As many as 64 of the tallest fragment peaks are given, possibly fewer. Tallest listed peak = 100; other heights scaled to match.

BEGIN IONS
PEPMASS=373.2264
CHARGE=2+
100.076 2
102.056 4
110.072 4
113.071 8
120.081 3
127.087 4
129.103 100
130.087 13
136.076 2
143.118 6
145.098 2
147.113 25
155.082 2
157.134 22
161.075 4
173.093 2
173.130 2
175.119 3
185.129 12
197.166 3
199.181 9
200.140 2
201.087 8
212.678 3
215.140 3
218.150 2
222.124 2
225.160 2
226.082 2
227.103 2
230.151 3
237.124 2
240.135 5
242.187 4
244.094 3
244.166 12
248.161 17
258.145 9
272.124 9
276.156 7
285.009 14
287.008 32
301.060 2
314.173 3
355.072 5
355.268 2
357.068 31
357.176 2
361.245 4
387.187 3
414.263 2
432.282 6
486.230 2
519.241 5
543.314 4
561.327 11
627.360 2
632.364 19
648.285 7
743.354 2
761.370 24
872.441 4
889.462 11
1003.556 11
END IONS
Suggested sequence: LAEALTK 0.99
Mass error: +0.1 ppm
Backbone bonds with an ion: 6 of 6
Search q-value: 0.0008
Order not shown by the fragments: none
Annotation: 102.056 = imm(E) | 129.103 = y(1)-H2O | 130.087 = y(1)-NH3 | 147.113 = y(1) | 157.134 = a(2) | 185.129 = b(2) | 230.151 = y(2)-H2O | 248.161 = y(2) | 272.124 = internal AEA | 314.173 = b(3) | 361.245 = y(3) | 432.282 = y(4) | 543.314 = y(5)-H2O | 561.327 = y(5) | 632.364 = y(6)

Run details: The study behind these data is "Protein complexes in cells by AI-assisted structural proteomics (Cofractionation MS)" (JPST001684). Sample source (organism): Bacillus subtilis subsp. subtilis str. 168. Experimental condition: strain: 168. The digesting enzyme was trypsin. Instrument = Q Exactive.